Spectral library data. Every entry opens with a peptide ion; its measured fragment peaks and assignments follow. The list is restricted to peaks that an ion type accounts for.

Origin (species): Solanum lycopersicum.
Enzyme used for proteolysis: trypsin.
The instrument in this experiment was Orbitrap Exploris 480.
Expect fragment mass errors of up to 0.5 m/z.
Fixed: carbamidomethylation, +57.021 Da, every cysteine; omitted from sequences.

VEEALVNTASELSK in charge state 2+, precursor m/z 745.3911
- 201.15 | 61 [a2]
- 216.13 | 12 [y2-H2O]
- 229.12 | 68 [b2]
- 234.17 | 17 [y2]
- 330.17 | 28 [a3 or y3-NH3]
- 347.23 | 17 [y3]
- 358.20 | 41 [b3]
- 359.11 | 10 [b3 M+1]
- 401.13 | 11 [a4]
- 411.22 | 10 [b4-H2O]
- 425.24 | 12 [y8^2]
- 429.22 | 35 [b4]
- 430.27 | 10 [b4 M+1]
- 476.25 | 13 [y4]
- 514.34 | 17 [a5]
- 542.27 | 20 [b5]
- 563.32 | 30 [y5]
- 564.29 | 10 [y5 M+1]
- 634.35 | 22 [y6]
- 735.38 | 32 [y7]
- 831.44 | 13 [y8-H2O]
- 832.40 | 18 [y8-NH3]
- 849.44 | 100 [y8]
- 850.41 | 23 [y8 M+1]
- 931.43 | 8 [y9-NH3]
- 948.56 | 84 [y9]
- 949.56 | 27 [y9 M+1]
- 1043.56 | 10 [y10-H2O]
- 1061.59 | 40 [y10]
- 1062.56 | 16 [y10 M+1]
- 1132.57 | 36 [y11]
- 1133.65 | 13 [y11 M+1]
- 1261.63 | 31 [y12]
- 1262.62 | 15 [y12 M+1]
Estimated probability: 99%

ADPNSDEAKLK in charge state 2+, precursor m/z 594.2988
- 129.12 | 9 [y1-H2O]
- 147.07 | 8 [y1]
- 159.08 | 9 [a2]
- 187.13 | 5 [b2]
- 260.17 | 6 [y2]
- 388.21 | 6 [y3]
- 459.29 | 3 [y4]
- 492.52 | 32 [y9-H2O^2]
- 501.38 | 100 [y9^2]
- 588.34 | 6 [y5]
- 589.47 | 2 [y5 M+1]
- 703.40 | 8 [y6]
- 704.31 | 2 [y6 M+1]
- 790.41 | 27 [y7]
- 791.34 | 7 [y7 M+1]
- 886.49 | 2 [y8-H2O]
- 887.43 | 7 [y8-NH3]
- 888.25 | 2 [y8-NH3 M+1]
- 904.49 | 28 [y8]
- 905.49 | 9 [y8 M+1]
- 1001.49 | 18 [y9]
- 1002.59 | 9 [y9 M+1]
Estimated probability: 99%

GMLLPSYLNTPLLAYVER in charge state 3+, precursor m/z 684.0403
- 136.11 | 16 [imm. Y]
- 157.07 | 6 [y1-H2O]
- 161.07 | 18 [a2]
- 175.17 | 12 [y1]
- 189.12 | 41 [b2]
- 287.15 | 5 [y2-NH3]
- 302.19 | 54 [b3]
- 304.20 | 9 [y2]
- 386.19 | 6 [y3-NH3]
- 403.27 | 11 [y3]
- 415.26 | 8 [b4]
- 480.95 | 7 [y8^2]
- 566.30 | 30 [y4]
- 567.30 | 8 [y4 M+1]
- 579.40 | 9 [y10-H2O^2]
- 637.34 | 45 [y5]
- 638.33 | 16 [y5 M+1]
- 750.44 | 43 [y6]
- 751.43 | 14 [y6 M+1]
- 762.45 | 5 [b7]
- 863.47 | 18 [y7]
- 864.47 | 6 [y7 M+1]
- 960.53 | 100 [y8]
- 961.53 | 50 [y8 M+1]
- 1061.60 | 18 [y9]
- 1062.63 | 11 [y9 M+1]
- 1157.64 | 11 [y10-H2O]
- 1158.67 | 14 [y10-NH3]
- 1159.67 | 6 [y10-NH3 M+1]
- 1175.61 | 32 [y10]
- 1176.62 | 16 [y10 M+1]
- 1270.71 | 4 [y11-H2O]
- 1271.73 | 5 [y11-NH3]
- 1288.77 | 14 [y11]
- 1289.76 | 8 [y11 M+1]
- 1538.76 | 5 [y13]
- 1539.72 | 4 [y13 M+1]
Estimated probability: 99%